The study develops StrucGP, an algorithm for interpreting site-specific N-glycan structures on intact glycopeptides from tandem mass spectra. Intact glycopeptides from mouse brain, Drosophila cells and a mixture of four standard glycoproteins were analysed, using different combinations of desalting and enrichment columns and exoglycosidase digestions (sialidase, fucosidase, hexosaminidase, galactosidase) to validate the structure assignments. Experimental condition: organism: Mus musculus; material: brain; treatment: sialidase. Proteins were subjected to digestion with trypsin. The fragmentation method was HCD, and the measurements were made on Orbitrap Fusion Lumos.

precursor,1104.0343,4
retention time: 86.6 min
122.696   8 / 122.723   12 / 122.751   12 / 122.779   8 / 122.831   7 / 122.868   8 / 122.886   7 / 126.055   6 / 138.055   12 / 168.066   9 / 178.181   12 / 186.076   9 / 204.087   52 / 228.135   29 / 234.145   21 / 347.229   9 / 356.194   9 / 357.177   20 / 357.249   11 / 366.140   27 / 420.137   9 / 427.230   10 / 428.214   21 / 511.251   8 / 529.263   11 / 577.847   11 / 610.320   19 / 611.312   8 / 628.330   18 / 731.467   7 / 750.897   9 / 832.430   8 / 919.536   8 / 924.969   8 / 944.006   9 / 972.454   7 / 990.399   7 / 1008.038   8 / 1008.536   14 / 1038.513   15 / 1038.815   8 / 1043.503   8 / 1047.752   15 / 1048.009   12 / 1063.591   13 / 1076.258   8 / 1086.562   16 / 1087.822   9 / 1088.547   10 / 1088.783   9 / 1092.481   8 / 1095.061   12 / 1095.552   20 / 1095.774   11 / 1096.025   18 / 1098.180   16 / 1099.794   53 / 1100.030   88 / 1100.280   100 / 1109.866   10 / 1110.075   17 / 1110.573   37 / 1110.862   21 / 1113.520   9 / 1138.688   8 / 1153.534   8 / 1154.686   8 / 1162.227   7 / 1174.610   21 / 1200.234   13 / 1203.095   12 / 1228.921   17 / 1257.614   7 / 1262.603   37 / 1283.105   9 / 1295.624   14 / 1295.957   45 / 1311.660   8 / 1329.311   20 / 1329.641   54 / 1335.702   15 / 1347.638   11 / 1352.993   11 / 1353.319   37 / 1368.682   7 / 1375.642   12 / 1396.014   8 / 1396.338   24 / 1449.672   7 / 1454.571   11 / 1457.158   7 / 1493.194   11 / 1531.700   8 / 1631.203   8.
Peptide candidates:
1. LNQ[Deamidated]ATVTSNRPGLFYGQC[Carbamidomethyl]SEIC[Carbamidomethyl]GSN[Deamidated]HSFMPIVLEM[Oxidation]VPLK (confidence 70%)
2. LNQ[Deamidated]ATVTSNRPGLFYGQC[Carbamidomethyl]SEIC[Carbamidomethyl]GSN[Deamidated]HSFM[Oxidation]PIVLEMVPLK (confidence 10%)
3. LN[Deamidated]QATVTSNRPGLFYGQC[Carbamidomethyl]SEIC[Carbamidomethyl]GSN[Deamidated]HSFMPIVLEM[Oxidation]VPLK (confidence 5%)
Neutral mass: 4412.108 Da
Assigned peaks (top candidate): 228.135 b2, 357.177 b3, 357.249 y3, 428.214 b4, 511.251 b5-H2O, 529.263 b5, 577.847 y10++, 610.320 b6-H2O, 611.312 b6-NH3, 628.330 b6, 750.897 b14++, 832.430 b15++, 924.969 b17++, 1038.513 y18++, 1086.562 b10, 1095.061 y19++, 1099.794 p-NH3++++, 1109.866 y29+++, 1154.686 y10, 1203.095 y21++, 1228.921 y32+++, 1262.603 y33+++, 1283.105 y22++, 1295.624 y34+++, 1295.957 y34+++ isotope, 1329.311 y35+++, 1329.641 y35+++ isotope, 1335.702 b13-H2O, 1352.993 y36+++, 1353.319 y36+++ isotope, 1375.642 y24++, 1396.014 y37+++, 1396.338 y37+++ isotope, 1457.158 y25++